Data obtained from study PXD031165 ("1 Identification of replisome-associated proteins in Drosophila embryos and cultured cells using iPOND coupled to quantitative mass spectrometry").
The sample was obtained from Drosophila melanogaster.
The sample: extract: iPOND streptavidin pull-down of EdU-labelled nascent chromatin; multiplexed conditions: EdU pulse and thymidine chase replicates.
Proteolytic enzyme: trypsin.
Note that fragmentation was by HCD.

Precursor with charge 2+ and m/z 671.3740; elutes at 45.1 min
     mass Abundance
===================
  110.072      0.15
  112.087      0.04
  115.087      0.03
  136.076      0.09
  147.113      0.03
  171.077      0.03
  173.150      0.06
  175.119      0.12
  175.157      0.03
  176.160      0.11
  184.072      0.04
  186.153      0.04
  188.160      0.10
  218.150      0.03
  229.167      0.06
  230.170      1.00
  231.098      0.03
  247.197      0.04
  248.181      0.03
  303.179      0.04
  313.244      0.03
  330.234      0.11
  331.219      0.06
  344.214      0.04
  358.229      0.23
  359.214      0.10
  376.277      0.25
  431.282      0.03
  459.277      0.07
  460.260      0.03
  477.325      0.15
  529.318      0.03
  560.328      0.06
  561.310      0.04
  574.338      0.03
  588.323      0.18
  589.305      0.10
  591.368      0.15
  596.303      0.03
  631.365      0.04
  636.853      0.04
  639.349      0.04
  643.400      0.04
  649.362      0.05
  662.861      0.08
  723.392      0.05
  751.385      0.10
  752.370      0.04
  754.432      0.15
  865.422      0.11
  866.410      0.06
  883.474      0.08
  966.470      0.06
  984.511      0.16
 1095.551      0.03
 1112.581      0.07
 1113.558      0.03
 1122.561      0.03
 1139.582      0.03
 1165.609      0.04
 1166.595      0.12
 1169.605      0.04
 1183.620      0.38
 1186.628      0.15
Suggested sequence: [+229.1629]-QTEYNTK[+229.1629]
Reliability: 99%
Calculated monoisotopic mass: 1340.7342 Da
Intensity explained: 51%
Cleavages seen: 6 of 6
Assignments:
376.277  y1
477.325  y2
591.368  y3
754.432  y4
883.474  y5
358.229  b1
459.277  b2
588.323  b3
751.385  b4
865.422  b5
966.470  b6
574.338  y3-NH3
330.234  a1
431.282  a2
560.328  a3
723.392  a4
662.861  precursor-NH3^2+
136.076  immonium Y
230.170  cleaved tag